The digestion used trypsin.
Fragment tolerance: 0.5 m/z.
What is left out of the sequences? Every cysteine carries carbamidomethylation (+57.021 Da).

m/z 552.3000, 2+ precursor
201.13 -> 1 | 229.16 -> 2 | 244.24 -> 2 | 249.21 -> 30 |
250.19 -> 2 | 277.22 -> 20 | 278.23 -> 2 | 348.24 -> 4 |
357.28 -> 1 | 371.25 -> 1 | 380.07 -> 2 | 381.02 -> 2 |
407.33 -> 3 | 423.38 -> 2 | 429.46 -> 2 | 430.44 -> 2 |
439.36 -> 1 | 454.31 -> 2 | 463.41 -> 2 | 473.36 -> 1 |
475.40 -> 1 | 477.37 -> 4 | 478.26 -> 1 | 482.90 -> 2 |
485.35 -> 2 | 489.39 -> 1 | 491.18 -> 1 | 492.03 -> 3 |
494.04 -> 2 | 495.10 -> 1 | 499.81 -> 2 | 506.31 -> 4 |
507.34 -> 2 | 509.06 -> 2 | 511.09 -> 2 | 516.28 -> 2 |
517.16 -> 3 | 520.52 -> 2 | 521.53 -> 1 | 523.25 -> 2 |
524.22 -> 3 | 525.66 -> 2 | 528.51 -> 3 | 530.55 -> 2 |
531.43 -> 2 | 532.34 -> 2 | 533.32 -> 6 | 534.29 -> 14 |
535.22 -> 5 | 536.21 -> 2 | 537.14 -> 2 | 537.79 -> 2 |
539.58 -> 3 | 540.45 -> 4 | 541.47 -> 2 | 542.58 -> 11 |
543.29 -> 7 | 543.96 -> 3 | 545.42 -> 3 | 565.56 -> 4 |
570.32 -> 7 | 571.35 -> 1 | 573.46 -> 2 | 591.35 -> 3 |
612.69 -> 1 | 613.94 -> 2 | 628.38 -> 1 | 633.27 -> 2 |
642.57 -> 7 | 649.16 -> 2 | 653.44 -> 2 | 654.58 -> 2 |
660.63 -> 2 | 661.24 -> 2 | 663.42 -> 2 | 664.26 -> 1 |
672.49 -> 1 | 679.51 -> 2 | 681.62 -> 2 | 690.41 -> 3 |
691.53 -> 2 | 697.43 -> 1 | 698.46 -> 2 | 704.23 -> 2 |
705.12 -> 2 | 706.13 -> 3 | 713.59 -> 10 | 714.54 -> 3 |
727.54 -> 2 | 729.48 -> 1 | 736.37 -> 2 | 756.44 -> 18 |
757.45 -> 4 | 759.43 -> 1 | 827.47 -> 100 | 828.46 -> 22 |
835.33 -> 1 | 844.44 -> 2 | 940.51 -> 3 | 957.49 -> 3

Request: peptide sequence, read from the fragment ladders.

Taking the precursor at m/z 552.3000 with its charge of 2+, we get a neutral mass of 1102.585 Da.

y series | from C-terminus | start H2O + H+ (19.018):
y ion 407.33: +388.31 = an unread stretch
y ion 570.32: +162.99 = Y
y ion 756.44: +186.12 = W
y ion 827.47: +71.03 = A
y ion 940.51: +113.04 = L/I
From the end of the y ladder to the whole peptide (MH+): 163.08 = Y

Reading the b ions from the N-terminus, with a proton (1.007) as the start:
b2 277.22: +276.21 = tentatively E + F, or E + M(+15.99), or L/I + Y, order unknown
b3 348.24: +71.02 = A
b4 534.29: +186.05 = W
b ion 957.49: +423.20 = an unread stretch
From the end of the b ladder to the whole peptide (MH+, less water): 128.09 = K/Q

The complement of y 407.33 lies 260.22 from b 957.49: tentatively E + M, or F + L/I, or L/I + M(+15.99), or P + Y, order unknown

Sequence with mass gaps: YLAWY[gap 260.22](K/Q). Mass does not tell L from I, so L stands for either.

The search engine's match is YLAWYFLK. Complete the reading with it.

260.22 = FL (calculated 260.152)
Its calculated mass is 1102.585 Da, and the precursor gives 1102.585.

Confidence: very strong
Annotation: 827.47 -> y(6), 249.21 -> a(2), 828.46 -> y(6) iso1, 277.22 -> b(2), 756.44 -> y(5), 534.29 -> b(4), 570.32 -> y(4), 535.22 -> b(4) iso1, 348.24 -> b(3), 757.45 -> y(5) iso1, 506.31 -> a(4), 940.51 -> y(7), 957.49 -> b(7), 407.33 -> y(3), 571.35 -> y(4) iso1